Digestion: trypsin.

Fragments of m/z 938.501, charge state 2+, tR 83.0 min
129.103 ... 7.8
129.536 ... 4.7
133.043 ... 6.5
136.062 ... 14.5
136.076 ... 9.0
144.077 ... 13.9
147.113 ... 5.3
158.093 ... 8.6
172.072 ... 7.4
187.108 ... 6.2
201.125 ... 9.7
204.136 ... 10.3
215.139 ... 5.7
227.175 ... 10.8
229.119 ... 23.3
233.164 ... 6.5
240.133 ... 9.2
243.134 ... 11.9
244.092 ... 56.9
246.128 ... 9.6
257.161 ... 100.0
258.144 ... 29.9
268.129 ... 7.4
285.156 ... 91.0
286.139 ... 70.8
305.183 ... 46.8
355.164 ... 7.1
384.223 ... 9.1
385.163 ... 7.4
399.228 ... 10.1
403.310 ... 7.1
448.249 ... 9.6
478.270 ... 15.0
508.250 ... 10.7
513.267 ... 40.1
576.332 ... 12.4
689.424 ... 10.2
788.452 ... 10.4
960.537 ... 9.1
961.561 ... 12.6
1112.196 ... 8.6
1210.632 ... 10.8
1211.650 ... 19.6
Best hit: DGIIMC(+57.02)LLAAEITAVTGK
Est. probability: 90%
Other possibilities: none
Elemental formula: C81H142N20O26S2
Monoisotopic mass: 1874.9846 Da
Explained intensity: 29%
Neutral mass: 1874.987 Da
Order not fixed by the main ion series: D1-I3, M5-L8, A9-E11, T13-V15
Ions assigned: y1 = 147.113; y2 = 204.136; y3 = 305.183; y6 = 576.332; y7 = 689.424; y10 = 960.537; b3 = 286.139; b4 = 399.228; y1-H2O = 129.103; y2-NH3 = 187.108; b3-H2O = 268.129; a3 = 258.144; immonium C(cam) = 133.043